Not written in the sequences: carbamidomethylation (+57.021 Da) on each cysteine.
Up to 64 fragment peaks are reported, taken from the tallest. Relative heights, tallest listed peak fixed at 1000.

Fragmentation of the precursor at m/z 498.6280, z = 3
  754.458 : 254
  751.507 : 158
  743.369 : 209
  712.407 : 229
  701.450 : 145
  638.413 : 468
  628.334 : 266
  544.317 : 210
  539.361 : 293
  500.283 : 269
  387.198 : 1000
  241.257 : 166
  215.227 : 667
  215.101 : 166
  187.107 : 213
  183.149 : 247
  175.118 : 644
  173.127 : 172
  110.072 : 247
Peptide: KPTVLVIDQIPDR (99%)
PTMs: none
Elemental formula: C67H116N18O20
Calculated mass: 1492.8613 Da
Precursor error: +0.6 ppm
Share of listed intensity explained: 55%
Cleavages seen: 7 of 12
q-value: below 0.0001
Source protein: Acyl-AMP synthetase (fadD31, A0A0E7Z9C5)
Residues: 168-180
Organism: Mycobacterium tuberculosis
Peak assignments: 175.12 y1, 387.20 y3, 500.28 y4, 539.36 b5, 628.33 y5, 638.41 b6, 743.37 y6, 751.51 b7

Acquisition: The sample originates from Mycobacterium tuberculosis. Experimental condition: material: cells; medium: Middlebrook 7H9 with OADC; extract: whole-cell lysate, in-gel trypsin digest. Digest: trypsin. Mass spectrometer used: Q Exactive.